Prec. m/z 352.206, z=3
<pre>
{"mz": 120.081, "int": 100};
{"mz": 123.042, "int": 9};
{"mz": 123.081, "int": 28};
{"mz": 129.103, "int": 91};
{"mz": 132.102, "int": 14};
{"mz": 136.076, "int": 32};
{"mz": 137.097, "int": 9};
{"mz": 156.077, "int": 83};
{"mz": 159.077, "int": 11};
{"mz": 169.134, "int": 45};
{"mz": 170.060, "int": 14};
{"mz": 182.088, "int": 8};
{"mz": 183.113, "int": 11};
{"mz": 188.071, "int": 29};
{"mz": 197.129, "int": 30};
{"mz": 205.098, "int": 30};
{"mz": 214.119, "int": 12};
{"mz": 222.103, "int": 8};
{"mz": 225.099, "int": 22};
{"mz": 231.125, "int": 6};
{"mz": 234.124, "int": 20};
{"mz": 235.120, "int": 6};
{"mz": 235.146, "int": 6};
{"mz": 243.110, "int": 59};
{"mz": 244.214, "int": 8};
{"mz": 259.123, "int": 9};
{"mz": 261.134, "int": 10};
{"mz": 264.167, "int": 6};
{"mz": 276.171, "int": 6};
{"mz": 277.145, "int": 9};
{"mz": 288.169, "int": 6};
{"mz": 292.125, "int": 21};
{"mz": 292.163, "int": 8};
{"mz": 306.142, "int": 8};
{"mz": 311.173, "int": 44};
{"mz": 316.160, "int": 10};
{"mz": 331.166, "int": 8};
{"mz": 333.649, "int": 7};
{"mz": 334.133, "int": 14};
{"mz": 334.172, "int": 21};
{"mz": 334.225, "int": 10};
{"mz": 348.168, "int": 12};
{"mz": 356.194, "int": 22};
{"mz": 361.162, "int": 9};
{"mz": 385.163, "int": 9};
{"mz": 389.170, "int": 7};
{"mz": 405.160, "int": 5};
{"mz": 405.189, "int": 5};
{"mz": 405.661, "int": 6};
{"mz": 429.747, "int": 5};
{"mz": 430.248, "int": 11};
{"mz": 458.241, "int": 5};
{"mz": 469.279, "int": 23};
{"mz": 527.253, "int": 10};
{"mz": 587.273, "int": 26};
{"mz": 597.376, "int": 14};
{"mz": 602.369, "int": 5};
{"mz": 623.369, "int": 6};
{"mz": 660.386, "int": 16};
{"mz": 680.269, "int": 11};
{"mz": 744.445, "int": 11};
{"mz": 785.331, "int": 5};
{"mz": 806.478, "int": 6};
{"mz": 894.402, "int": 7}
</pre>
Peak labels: 120.081 imm(F), 156.077 y(1), 243.110 y(2), 169.134 a(2), 311.173 b(3), 197.129 b(2), 469.279 y(4), 225.099 y(2)-H2O, 356.194 y(3), 597.376 y(5), 214.119 VN internal, 430.248 a(4), 744.445 y(6), 235.146 y(4)^2, 276.171 FK internal, 429.747 y(7)^2, 458.241 b(4)
Rank 1: PVNFKLLSH
Certainty: very high, 99%
Other possibilities: nothing close
PTMs: none | Molecular formula: C50H79N13O12 | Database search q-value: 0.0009 | Order not shown by the fragments: P1-V2

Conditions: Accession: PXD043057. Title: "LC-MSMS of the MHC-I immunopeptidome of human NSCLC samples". Origin (species): Homo sapiens. Experimental condition: material: lung tumor tissue; clinical group: non-small cell lung carcinoma; extract: MHC class I immunoprecipitation (W6/32), eluted peptides. Data were acquired on peptides that had not been treated with a protease. Mass spectrometer: orbitrap.